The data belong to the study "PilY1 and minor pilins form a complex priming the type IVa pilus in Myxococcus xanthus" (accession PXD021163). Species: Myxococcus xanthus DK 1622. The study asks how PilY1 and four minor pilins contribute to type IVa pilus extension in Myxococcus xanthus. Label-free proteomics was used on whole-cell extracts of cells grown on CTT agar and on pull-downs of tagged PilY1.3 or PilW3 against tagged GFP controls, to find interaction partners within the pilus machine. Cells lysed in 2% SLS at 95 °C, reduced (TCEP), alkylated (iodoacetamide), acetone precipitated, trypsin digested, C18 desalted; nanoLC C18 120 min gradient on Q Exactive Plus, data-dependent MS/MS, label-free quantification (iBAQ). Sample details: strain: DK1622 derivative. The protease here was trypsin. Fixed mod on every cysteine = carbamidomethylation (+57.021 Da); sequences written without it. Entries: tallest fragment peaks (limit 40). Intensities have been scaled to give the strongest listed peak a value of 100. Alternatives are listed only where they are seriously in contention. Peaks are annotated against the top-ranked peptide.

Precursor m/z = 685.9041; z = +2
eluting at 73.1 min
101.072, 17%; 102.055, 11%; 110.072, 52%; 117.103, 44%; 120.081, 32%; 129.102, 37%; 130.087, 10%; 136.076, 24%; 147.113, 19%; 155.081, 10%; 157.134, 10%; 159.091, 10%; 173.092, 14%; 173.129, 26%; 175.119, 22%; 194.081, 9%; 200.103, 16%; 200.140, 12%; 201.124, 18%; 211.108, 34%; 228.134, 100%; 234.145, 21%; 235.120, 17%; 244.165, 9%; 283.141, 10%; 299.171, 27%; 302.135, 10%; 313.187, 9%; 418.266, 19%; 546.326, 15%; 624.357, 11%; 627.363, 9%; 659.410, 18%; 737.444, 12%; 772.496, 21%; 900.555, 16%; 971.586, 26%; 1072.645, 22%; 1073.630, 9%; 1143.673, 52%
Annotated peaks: 147.113: y(1)+ +K, 234.145: y(2)+ +S, 418.266: y(4)+ +AL, 546.326: y(5)+ +Q, 659.410: y(6)+ +L, 772.496: y(7)+ +L, 900.555: y(8)+ +Q, 971.586: y(9)+ +A, 1072.645: y(10)+ +T, 1143.673: y(11)+ +A, 228.134: b(2)+ +VQ, 299.171: b(3)+ +A, 129.102: y(1)-H2O+, 130.087: y(1)-NH3+, 627.363: y(12)-H2O++, 211.108: b(2)-NH3+, 200.140: a(2)+, 155.081: internal-AT-H2O, 173.092: internal-AT, 173.129: internal-LS-CO, 200.103: internal-QA, 201.124: internal-LS, 313.187: internal-AQL, 101.072: imm(Q)
First choice: VQATAQLLQALSK
Confidence: 99%
Modified residues: none
Elemental formula: C60H107N17O19
Theoretical neutral mass: 1369.7929 Da
Explained intensity: 66%
Protein's organism: Myxococcus xanthus
Observed mass: 1369.794 Da